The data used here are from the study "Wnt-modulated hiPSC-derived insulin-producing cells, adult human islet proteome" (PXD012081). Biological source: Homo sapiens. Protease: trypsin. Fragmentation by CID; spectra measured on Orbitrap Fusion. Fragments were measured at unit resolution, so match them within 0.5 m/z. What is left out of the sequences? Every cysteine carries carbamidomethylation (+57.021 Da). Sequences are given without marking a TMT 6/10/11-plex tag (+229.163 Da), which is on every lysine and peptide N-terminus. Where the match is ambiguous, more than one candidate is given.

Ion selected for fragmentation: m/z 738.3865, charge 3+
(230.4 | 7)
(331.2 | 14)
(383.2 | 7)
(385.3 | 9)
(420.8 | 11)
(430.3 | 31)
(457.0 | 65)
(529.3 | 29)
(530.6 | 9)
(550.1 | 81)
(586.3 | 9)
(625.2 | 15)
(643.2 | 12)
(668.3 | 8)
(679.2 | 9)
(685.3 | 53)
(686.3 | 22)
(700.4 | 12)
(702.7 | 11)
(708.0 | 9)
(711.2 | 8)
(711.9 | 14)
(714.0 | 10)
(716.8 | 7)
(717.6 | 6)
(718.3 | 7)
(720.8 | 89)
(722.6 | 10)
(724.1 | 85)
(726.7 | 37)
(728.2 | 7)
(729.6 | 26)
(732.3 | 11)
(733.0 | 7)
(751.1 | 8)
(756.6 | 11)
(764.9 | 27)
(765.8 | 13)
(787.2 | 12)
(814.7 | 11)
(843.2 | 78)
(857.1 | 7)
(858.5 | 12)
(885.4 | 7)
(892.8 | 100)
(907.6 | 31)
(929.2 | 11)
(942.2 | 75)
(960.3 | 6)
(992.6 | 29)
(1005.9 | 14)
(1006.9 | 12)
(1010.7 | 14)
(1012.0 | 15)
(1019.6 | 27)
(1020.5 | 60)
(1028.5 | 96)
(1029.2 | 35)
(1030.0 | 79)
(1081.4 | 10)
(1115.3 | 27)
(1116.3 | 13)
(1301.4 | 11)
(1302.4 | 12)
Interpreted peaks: 685.3 [y6], 457.0 [y8^2], 550.1 [y10^2], 714.0 [y14^2], 814.7 [y17^2], 843.2 [y18^2], 892.8 [y19^2], 942.2 [y20^2], 331.2 [b1], 430.3 [b2], 529.3 [b3], 586.3 [b4], 700.4 [b6], 787.2 [b7], 858.5 [b8], 764.9 [b15^2], 857.1 [b17^2], 907.6 [b18^2], 383.2 [y3-NH3], 668.3 [y6-NH3], 625.2 [b5-H2O], 643.2 [b5 or y12^2], 686.3 [y6 isotope]
Interpretation: TVVGGGSAAGEGEARPSTPQR
Confidence: 0.99
Monoisotopic mass: 2212.1399 Da | Explained intensity: 45% | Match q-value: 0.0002 | Protein's organism: Homo sapiens | Order not fixed by the main ion series: A9-E11, G12-E13, A14-R15, P16-S17, P19-R21